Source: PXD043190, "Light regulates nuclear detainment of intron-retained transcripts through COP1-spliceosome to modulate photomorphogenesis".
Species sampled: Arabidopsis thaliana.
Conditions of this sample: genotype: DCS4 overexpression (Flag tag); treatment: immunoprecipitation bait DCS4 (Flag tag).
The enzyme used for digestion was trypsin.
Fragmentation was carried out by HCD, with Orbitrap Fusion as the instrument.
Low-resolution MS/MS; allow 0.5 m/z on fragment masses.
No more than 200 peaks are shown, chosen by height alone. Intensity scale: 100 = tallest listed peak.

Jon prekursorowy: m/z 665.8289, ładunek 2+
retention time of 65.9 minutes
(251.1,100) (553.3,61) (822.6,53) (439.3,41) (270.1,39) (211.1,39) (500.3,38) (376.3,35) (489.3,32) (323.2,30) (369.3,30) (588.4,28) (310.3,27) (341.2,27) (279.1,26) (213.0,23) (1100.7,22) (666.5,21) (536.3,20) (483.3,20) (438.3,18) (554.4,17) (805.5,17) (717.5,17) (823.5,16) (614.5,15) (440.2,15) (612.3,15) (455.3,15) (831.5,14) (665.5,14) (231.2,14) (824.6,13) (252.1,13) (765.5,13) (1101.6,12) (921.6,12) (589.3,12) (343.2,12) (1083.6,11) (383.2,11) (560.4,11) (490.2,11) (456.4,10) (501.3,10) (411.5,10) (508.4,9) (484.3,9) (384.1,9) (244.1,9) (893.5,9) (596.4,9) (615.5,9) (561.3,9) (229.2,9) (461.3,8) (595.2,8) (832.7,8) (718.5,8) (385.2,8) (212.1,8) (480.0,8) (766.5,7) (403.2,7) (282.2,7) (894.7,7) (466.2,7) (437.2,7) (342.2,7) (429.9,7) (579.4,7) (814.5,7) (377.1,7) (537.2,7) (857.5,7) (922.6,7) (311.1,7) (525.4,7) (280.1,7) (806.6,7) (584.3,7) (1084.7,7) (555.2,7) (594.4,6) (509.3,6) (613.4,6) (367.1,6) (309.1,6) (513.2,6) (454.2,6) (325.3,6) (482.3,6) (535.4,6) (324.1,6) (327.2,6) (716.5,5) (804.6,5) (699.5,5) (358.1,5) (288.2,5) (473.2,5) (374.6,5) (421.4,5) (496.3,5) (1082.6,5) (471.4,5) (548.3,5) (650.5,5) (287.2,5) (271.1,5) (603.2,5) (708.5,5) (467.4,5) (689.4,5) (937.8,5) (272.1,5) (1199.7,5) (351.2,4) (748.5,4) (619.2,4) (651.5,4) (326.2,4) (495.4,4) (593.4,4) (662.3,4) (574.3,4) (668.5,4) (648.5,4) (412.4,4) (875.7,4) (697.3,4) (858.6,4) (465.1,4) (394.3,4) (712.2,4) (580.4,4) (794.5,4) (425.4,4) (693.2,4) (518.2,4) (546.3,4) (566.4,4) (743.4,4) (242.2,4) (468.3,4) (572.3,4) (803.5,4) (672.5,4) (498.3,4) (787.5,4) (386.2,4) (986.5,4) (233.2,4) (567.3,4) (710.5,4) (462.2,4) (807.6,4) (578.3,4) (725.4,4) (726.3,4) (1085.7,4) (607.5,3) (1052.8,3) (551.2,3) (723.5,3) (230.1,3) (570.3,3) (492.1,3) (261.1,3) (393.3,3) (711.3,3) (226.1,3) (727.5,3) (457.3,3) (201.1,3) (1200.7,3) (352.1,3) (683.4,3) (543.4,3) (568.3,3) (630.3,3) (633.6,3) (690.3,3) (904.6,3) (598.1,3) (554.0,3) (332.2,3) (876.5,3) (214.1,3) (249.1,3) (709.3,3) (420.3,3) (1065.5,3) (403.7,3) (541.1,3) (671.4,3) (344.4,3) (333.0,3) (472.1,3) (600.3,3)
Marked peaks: 251.1 is a2, 500.3 is y5, 376.3 is b3, 489.3 is b4, 588.4 is b5, 279.1 is b2, 1100.7 is b10, 717.5 is b6, 614.5 is y6, 831.5 is b7, 231.2 is y2, 1101.6 is b10 isotope, 589.3 is b5 isotope, 560.4 is a5, 490.2 is b4 isotope, 501.3 is y5 isotope, 461.3 is a4, 832.7 is b7 isotope, 718.5 is b6 isotope, 377.1 is b3 isotope, 482.3 is y5-H2O, 743.4 is y7, 725.4 is y7-H2O, 261.1 is b2-H2O
First choice: DYPLVENPDGVL
Match probability: 0.99
Mods: none | Theoretical neutral mass: 1329.6452 Da | Explained intensity: 24% | Cleavages seen: 7 of 11 | Protein's organism: Arabidopsis thaliana | Precursor neutral mass: 1329.643 Da | Termini: one end was not made by the enzyme | Order not shown by the fragments: D1-Y2, P8-G10, V11-L12